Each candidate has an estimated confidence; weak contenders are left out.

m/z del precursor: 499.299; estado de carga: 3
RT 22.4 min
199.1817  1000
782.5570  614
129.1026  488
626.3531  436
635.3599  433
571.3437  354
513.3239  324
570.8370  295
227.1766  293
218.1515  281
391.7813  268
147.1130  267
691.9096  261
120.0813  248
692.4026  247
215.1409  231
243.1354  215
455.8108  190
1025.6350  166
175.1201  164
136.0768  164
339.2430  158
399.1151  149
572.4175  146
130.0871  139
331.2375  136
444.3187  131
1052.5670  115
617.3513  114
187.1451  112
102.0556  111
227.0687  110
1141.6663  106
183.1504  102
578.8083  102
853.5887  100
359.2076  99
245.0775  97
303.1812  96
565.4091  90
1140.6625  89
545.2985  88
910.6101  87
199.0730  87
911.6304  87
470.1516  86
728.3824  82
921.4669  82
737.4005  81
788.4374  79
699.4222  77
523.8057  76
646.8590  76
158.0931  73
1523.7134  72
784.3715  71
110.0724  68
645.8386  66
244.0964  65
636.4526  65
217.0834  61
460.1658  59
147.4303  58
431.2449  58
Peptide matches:
  ILEDN[+0.9840]GAPIKIIAK | 99%
Modifications: deamidation on N5
Chemical formula: C68H118N16O21
Monoisotopic mass: 1494.8657 Da
Bond coverage: 12 of 13
From protein: Pyruvate kinase (DEACI_2592, A0A8S0WZE6)
Position in protein: 205-218
Neutral mass: 1494.875 Da
Ions assigned: 102.06 -> E immonium; 129.10 -> y1-H2O+; 130.09 -> y1-NH3+; 147.11 -> y1+; 199.18 -> a2+; 215.14 -> int. LE-CO; 217.08 -> int. ED-CO; 218.15 -> y2+; 227.07 -> int. ED-H2O; 227.18 -> b2+; 243.14 -> int. LE; 244.10 -> int. N[+0.9840]GA; 245.08 -> int. ED; 331.24 -> y3+; 339.24 -> int. PIK; 391.78 -> y7++; 444.32 -> y4+; 455.81 -> y9++; 513.32 -> y10++; 565.41 -> int. PIKII; 570.84 -> y11++; 571.34 -> y11++ M+1; 572.42 -> y5+; 626.35 -> y12-H2O++; 635.36 -> y12++; 691.91 -> y13++; 782.56 -> y7+; 853.59 -> y8+; 910.61 -> y9+; 1025.64 -> y10+; 1052.57 -> b10+; 1140.66 -> y11+; 1141.67 -> y11+ M+1

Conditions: Origin (species): Acididesulfobacillus acetoxydans. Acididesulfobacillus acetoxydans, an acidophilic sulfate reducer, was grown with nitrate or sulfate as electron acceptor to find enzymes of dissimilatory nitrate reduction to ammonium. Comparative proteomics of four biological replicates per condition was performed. Sample details: strain: DSM 29876; material: cells; medium: anoxic basal medium with glycerol and yeast extract; time: mid-exponential phase; treatment: nitrate as electron acceptor (20 mM nitrate). The digestion used trypsin. Instrument and fragmentation method: Orbitrap Exploris 480, HCD.